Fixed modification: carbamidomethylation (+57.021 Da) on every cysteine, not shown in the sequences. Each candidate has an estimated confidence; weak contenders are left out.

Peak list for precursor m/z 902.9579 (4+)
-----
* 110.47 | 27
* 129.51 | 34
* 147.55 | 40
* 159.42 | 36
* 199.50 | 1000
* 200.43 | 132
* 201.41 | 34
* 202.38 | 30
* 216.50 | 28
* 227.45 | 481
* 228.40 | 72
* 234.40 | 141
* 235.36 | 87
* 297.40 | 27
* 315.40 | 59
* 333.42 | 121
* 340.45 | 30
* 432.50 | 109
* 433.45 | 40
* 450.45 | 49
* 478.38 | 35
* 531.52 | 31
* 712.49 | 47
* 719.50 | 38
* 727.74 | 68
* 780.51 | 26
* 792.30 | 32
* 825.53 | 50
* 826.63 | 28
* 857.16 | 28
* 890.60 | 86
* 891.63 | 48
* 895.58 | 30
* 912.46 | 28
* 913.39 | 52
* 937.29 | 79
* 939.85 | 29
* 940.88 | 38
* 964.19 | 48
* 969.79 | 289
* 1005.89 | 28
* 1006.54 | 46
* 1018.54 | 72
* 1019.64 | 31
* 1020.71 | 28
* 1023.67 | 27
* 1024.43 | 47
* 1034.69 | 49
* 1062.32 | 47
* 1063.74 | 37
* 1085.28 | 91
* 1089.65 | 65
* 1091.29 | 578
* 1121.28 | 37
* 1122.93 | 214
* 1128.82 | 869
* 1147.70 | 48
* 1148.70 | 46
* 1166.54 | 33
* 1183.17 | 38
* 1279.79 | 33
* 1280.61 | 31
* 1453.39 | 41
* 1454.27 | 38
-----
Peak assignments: 159.42 -> Imm-W | 199.50 -> a2 | 227.45 -> b2 | 234.40 -> y2 | 315.40 -> y3-H2O | 333.42 -> y3 | 340.45 -> b3 | 432.50 -> y4 | 433.45 -> y4+i | 531.52 -> y5 | 719.50 -> y7 | 727.74 -> y14²⁺ | 890.60 -> y9 | 891.63 -> y9+i | 913.39 -> y17²⁺ | 1034.69 -> b9-NH3 | 1063.74 -> y19²⁺ | 1089.65 -> y11 | 1121.28 -> y20²⁺ | 1279.79 -> y23²⁺ | 1453.39 -> y26²⁺
Sequences that fit:
1) LIISNYPHLSMVDDWLEEHNLAQGNSTVVVSK, 99%
Modifications: none
Monoisotopic mass: 3607.7981 Da
Precursor mass error: +1.2 ppm
Bond coverage: 15 of 31
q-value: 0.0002

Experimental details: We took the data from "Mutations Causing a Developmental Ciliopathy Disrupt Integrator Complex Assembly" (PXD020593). Species listed for the study: Drosophila melanogaster and Homo sapiens. Cleavage enzyme: trypsin. Acquisition was done on Orbitrap Fusion. MS2 resolution: low (0.5 m/z tolerance).